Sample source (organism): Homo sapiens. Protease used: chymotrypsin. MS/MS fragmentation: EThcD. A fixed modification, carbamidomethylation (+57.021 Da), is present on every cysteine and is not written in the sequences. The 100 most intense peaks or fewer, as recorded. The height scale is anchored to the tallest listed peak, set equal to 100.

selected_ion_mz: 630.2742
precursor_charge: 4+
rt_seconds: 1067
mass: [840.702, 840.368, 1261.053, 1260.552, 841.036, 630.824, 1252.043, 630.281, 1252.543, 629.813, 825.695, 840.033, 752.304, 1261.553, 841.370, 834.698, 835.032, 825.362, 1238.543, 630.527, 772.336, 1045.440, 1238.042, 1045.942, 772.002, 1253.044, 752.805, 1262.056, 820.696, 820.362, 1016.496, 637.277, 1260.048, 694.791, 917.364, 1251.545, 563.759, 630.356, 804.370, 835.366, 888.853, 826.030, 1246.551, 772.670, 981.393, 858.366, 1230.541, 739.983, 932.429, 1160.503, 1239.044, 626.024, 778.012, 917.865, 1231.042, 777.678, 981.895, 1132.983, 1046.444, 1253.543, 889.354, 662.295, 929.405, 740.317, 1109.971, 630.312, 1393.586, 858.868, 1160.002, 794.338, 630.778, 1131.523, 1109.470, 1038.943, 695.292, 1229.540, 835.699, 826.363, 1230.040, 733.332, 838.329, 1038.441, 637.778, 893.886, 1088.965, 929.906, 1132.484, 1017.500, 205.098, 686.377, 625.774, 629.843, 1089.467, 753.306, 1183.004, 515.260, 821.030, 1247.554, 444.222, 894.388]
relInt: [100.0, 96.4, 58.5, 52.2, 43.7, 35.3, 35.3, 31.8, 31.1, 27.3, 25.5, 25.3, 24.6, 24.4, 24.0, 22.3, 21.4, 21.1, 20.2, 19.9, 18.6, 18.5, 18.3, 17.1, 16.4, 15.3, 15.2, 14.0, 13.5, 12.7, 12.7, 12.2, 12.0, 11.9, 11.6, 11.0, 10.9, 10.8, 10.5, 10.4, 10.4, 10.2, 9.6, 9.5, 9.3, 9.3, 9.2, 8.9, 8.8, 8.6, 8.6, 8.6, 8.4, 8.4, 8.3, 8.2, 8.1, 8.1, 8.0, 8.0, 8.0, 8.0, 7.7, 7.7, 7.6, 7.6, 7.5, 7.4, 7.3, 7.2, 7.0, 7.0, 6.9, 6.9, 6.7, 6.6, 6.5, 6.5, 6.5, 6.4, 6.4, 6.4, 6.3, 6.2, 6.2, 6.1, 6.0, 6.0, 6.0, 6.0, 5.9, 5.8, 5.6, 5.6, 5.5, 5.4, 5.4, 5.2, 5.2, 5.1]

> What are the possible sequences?
HTSTAM[Oxidation]AAQHGM[Oxidation]DDDGTGQKQIW [99%]

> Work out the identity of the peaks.
y1 = 205.10, c4 = 444.22, c5 = 515.26, c11++ = 563.76, precursor-H2O++++ = 625.77, precursor-NH3++++ = 626.02, c12++ = 637.28, c12++ 13C = 637.78, c6 = 662.30, z5 = 686.38, c13++ = 694.79, c13++ 13C = 695.29, c7 = 733.33, c21+++ = 739.98, c21+++ 13C = 740.32, c14++ = 752.30, c14++ 13C = 752.81, c14++ 13C2 = 753.31, b22+++ = 772.00, b22+++ 13C = 772.34, b22+++ 13C2 = 772.67, c22+++ = 777.68, c22+++ 13C = 778.01, z14++ = 794.34, c8 = 804.37, precursor+++ = 840.03, z15++ = 858.37, z15++ 13C = 858.87, c17++ = 888.85, c17++ 13C = 889.35, z16++ = 893.89, z16++ 13C = 894.39, c18++ = 917.36, c18++ 13C = 917.87, z17++ = 929.41, z17++ 13C = 929.91, c9 = 932.43, c19++ = 981.39, c19++ 13C = 981.90, z9 = 1016.50, z9+H = 1017.50, z19++ = 1038.44, z19++ 13C = 1038.94, c20++ = 1045.44, c20++ 13C = 1045.94, c20++ 13C2 = 1046.44, z20++ = 1088.97, z20++ 13C = 1089.47, z10 = 1131.52, z21++ = 1132.48, z21++ 13C = 1132.98, z22++ = 1183.00, z11+H = 1247.55, z12 = 1393.59